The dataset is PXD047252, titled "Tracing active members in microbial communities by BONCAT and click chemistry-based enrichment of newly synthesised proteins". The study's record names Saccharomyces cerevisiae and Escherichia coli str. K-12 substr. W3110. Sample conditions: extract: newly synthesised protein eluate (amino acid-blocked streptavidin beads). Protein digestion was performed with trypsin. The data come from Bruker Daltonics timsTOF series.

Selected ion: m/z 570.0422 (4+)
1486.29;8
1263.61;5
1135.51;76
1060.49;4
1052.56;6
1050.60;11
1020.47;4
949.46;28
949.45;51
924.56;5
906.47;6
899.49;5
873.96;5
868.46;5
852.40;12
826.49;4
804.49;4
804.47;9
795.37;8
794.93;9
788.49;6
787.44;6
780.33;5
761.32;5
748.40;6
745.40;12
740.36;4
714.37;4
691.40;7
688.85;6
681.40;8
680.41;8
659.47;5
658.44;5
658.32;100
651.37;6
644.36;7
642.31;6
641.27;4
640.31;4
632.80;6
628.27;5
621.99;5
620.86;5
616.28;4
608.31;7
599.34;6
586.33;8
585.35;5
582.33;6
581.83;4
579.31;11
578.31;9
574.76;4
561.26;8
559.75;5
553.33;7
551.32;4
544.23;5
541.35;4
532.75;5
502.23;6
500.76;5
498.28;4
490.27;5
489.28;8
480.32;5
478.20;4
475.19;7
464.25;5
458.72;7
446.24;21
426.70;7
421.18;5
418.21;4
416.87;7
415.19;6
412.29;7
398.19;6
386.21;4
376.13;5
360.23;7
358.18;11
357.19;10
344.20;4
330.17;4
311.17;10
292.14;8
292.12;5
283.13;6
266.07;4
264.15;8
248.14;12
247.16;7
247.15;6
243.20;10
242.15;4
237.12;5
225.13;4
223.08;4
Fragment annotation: 242.15 internal QI, 292.14 internal PGH, 357.19 y3-H2O, 358.18 y3-NH3, 360.23 internal FVL, 398.19 y7++, 412.29 internal LLKG, 421.18 internal EPGH, 426.70 y8++, 446.24 y4, 544.23 y5-NH3, 559.75 y11-NH3++, 561.26 y5, 579.31 y16+++, 621.99 y17+++, 640.31 y6-H2O, 658.32 y6, 688.85 y13++, 745.40 y14++, 794.93 y15++, 795.37 y7, 852.40 y8, 868.46 y16++, 949.45 y9, 1060.49 y10-H2O, 1135.51 y11, 1263.61 y12
Proposed peptide: DGQIQFVLLKGEPGHPDAEAR - secure
Mods: none
Precursor mass error: -6.7 ppm
Share of listed intensity explained: 48%
Observed mass: 2276.140 Da